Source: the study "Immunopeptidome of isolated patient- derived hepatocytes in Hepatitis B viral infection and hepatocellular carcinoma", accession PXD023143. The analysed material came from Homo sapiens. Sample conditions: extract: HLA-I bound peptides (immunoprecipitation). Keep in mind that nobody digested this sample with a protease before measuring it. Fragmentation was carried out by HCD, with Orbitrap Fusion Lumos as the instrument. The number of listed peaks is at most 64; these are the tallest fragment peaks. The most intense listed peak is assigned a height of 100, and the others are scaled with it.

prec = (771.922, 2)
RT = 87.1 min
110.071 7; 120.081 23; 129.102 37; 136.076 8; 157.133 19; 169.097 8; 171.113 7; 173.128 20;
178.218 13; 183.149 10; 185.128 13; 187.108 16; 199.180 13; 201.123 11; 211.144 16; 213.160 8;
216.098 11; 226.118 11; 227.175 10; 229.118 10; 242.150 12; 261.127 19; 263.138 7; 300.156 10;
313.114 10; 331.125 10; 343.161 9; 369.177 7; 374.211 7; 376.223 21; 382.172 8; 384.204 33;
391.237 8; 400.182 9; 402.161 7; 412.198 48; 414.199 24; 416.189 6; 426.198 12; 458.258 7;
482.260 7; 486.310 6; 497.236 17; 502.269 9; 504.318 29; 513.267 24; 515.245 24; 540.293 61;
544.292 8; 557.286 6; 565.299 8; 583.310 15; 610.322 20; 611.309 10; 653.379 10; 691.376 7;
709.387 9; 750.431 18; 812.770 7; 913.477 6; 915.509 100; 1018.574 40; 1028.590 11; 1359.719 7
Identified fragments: 376.223 -> y3 | 504.318 -> y4 | 915.509 -> y8 | 458.258 -> y8 2+ | 1028.590 -> y9 | 185.128 -> b2 | 300.156 -> b3 | 414.199 -> b4 | 515.245 -> b5 | 486.310 -> y4-H2O | 497.236 -> b5-H2O | 610.322 -> b6-H2O | 611.309 -> b6-NH3 | 157.133 -> a2 | 226.118 -> PAG internal | 313.114 -> DNT-H2O internal | 331.125 -> DNT internal | 343.161 -> LDN internal | 412.198 -> PAGW internal | 540.293 -> PAGWK internal | 120.081 -> imm(F)
Peptide: ALDNTLPAGWKPLF [firm]
Modified residues: none; Matched intensity: 48%; Bond coverage: 7 of 13; From protein: Carbamoyl-phosphate synthase [ammonia], mitochondrial (CPS1, P31327); Location: 340-353; Residues whose order the peaks leave open: A1-L2, P7-W10, P12-F14